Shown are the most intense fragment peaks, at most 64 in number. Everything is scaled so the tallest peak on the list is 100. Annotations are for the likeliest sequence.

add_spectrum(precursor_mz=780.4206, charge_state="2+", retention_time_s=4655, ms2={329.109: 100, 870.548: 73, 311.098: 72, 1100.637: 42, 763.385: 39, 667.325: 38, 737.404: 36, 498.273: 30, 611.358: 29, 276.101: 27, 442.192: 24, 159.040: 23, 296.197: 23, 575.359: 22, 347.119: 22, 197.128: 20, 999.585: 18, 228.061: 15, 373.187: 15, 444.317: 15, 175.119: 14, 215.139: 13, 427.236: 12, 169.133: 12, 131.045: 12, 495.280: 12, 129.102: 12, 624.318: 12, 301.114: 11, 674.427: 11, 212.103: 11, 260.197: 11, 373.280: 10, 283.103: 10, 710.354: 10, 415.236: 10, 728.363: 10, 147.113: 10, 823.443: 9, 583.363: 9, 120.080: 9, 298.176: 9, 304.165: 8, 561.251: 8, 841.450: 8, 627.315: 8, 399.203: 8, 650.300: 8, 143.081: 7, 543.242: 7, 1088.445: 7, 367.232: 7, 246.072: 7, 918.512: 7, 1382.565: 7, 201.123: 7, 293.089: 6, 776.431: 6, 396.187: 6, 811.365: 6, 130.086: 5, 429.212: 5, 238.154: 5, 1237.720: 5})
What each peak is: 129.102 = y1-H2O, 130.086 = y1-NH3, 131.045 = a1, 147.113 = y1, 159.040 = b1, 169.133 = internal PV-CO, 197.128 = internal PV, 215.139 = internal TL, 228.061 = b2-H2O, 246.072 = b2, 260.197 = y2, 296.197 = internal PVV, 329.109 = b3-H2O, 347.119 = b3, 373.280 = y3, 415.236 = internal VMAL, 427.236 = internal PVVM, 442.192 = b4-H2O, 444.317 = y4, 498.273 = internal PVVMA, 543.242 = b5-H2O, 561.251 = b5, 575.359 = y5, 611.358 = internal PVVMAL, 674.427 = y6, 870.548 = y8, 999.585 = y9, 1100.637 = y10
Ranked matches:
1. [+43.0058]-DSTLTEPVVMALLK (confidence 99%)
Modified residues: carbamylation on the N-terminus | Formula: C68H118N16O23S | Share of listed intensity explained: 56% | Cleavages seen: 12 of 13 | Protein: Serine/threonine-protein phosphatase 2A 56 kDa regulatory subunit gamma isoform (PPP2R5C, Q13362) | Species: Homo sapiens | Measured neutral mass: 1558.827 Da | Order not shown by the fragments: P7-V8

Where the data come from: The specimen is from Homo sapiens. Proteins were subjected to digestion with trypsin. The peptide ions were fragmented by HCD.